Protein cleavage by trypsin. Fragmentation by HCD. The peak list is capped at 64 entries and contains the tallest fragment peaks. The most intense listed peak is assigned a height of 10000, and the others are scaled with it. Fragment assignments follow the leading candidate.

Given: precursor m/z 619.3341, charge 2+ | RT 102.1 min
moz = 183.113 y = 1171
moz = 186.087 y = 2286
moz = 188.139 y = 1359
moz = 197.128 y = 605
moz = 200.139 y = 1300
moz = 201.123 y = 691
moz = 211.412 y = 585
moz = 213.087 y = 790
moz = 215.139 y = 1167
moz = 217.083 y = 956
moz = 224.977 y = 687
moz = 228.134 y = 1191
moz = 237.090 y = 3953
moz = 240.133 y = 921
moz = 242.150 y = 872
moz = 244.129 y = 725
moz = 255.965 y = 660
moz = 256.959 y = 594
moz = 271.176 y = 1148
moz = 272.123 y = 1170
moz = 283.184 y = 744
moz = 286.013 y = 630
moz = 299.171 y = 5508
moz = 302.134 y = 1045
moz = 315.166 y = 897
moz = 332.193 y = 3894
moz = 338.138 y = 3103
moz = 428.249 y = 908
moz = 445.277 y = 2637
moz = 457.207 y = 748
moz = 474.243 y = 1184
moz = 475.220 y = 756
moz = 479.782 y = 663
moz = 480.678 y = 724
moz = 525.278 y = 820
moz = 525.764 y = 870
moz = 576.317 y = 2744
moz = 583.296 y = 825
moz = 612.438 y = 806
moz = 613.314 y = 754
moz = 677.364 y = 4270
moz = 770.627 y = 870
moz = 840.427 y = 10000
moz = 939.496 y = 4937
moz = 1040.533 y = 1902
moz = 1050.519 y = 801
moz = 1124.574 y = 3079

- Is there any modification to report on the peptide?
  No.

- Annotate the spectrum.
  y3+	332.19
y4+	445.28
y5+	576.32
y6+	677.36
y7+	840.43
y8+	939.50
y10+	1124.57
b3+	299.17
y3-NH3+	315.17
y4-NH3+	428.25
y9-NH3+	1050.52
y9-H2O++	525.28
y9-NH3++	525.76
a3+	271.18
int. GQ	186.09
int. QV-CO	200.14
int. QV	228.13

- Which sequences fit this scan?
  LGQVYTMLGQK
Est. probability: 99%

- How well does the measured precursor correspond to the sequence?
  Calculation gives m/z 619.3341, hence an error of 0.0 ppm.